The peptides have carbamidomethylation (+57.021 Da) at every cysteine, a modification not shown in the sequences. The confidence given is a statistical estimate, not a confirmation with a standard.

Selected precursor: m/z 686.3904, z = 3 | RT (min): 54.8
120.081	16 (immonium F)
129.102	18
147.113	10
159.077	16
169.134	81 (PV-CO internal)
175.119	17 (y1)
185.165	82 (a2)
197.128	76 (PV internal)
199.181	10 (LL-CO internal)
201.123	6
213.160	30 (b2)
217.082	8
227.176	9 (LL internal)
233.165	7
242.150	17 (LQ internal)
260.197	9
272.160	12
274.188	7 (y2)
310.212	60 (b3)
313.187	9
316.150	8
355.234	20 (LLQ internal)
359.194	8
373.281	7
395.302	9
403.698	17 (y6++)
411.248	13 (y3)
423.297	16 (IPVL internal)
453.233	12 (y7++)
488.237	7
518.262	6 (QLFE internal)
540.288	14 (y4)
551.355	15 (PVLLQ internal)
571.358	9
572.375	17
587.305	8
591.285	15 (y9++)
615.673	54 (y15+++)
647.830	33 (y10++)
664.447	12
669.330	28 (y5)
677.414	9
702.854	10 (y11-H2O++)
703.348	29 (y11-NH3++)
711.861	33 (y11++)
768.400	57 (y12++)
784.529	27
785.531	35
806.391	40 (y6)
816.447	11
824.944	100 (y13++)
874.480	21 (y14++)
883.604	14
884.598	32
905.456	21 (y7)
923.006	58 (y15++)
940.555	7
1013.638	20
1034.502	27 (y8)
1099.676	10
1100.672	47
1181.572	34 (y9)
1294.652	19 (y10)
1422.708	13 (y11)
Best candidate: VIPVLLQLFEVHEEHVR
How sure: secure, 99%
Mods: none | Error: +1.2 ppm | Share of listed intensity explained: 74% | Cleavages seen: 15 of 16 | Observed mass: 2056.149 Da | Residues whose order the peaks leave open: V1-I2

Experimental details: Conditions of this sample: run type: standard. The spectra were recorded with HCD fragmentation. Origin: chemical peptide synthesis.